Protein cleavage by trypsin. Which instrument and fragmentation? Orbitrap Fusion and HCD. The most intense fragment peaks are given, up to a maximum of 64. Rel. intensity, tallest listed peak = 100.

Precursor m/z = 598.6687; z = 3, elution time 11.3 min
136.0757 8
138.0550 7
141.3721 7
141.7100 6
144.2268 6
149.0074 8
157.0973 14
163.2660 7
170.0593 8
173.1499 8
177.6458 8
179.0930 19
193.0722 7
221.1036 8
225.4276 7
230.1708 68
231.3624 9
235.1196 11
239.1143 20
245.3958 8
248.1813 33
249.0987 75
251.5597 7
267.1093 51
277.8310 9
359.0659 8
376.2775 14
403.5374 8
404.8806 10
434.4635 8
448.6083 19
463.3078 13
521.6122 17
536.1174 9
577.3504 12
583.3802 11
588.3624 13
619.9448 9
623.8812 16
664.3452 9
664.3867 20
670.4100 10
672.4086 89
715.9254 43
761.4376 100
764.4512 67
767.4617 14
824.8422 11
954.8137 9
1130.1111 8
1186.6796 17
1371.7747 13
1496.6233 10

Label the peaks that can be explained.
230.1708 → whole tag
235.1196 → internal HP
239.1143 → a2
249.0987 → b2-H2O
267.1093 → b2
376.2775 → y1
463.3078 → y2
577.3504 → y3
583.3802 → internal PAGK[TMT6plex]
588.3624 → y7 2+
623.8812 → y8 2+
664.3867 → y4
672.4086 → y9 2+
715.9254 → y10 2+
761.4376 → y5
764.4512 → y11 2+
767.4617 → internal PSPAGK[TMT6plex]

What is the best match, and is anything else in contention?
[Acetyl]-SHPSPAGK[TMT6plex]PSNSK[TMT6plex], 0.99

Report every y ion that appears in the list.
y1, y2, y3, y4, y5, y7, y8, y9, y10 and y11.

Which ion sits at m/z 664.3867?
The ion y4 gives the peak at m/z 664.3867; it corresponds to the last 4 residues (SNSK), charge 1+.

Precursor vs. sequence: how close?
A theoretical m/z of 598.6685 puts the error at +0.3 ppm.

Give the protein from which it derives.
Peptidyl-prolyl cis-trans isomerase D (Ppid, Q6DGG0), residues 2 to 14; number of other genes with the same peptide: 2.